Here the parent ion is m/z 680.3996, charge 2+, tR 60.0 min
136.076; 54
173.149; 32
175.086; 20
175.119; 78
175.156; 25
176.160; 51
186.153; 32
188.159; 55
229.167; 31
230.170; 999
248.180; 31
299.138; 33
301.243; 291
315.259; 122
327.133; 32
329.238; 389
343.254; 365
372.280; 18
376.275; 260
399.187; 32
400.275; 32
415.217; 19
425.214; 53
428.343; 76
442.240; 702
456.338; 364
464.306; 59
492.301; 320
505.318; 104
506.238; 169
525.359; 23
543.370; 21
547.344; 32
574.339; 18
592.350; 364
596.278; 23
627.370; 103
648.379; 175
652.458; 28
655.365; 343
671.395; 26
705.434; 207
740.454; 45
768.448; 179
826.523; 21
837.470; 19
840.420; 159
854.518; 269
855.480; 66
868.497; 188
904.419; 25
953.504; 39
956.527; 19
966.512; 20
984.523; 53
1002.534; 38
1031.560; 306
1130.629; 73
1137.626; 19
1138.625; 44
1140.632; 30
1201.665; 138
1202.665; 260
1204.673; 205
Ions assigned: 136.076 imm. Y | 230.170 cleaved tag | 301.243 a1 | 329.238 b1 | 376.275 y1 | 464.306 a2 | 492.301 b2 | 505.318 y2 | 574.339 y3-18 | 592.350 y3 | 627.370 a3 | 655.365 b3 | 671.395 precursor-18(2+) | 705.434 y4 | 740.454 a4 | 768.448 b4 | 837.470 b5-18 | 855.480 b5 | 868.497 y5 | 956.527 a6 | 966.512 b6-18 | 984.523 b6 | 1031.560 y6
Peptide matches: {"[TMT6plex]-VYYISEK[TMT6plex]": "almost certain, 99%"}
Elemental formula: C59[13C]8H104N10[15N]2O17
Theoretical neutral mass: 1358.7851 Da
Mass error: -0.4 ppm
Bond coverage: 6 of 6
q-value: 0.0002
Protein match: Transcription termination factor, mitochondrial (mTTF, Q9V3F3)
Protein positions: 188-194
Protein's organism: Drosophila melanogaster
Neutral mass: 1358.785 Da
Order taken from the database: none

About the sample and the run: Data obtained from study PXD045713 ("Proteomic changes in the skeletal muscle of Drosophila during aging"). This one is from Drosophila melanogaster. Conditions of this sample: run type: fraction series; strain: w1118; material: thorax (skeletal muscle), male; mixed conditions: age 1 week and 8 weeks; fraction: 1. The protease used was trypsin. The instrument in this experiment was Orbitrap Fusion; ions were fragmented by HCD.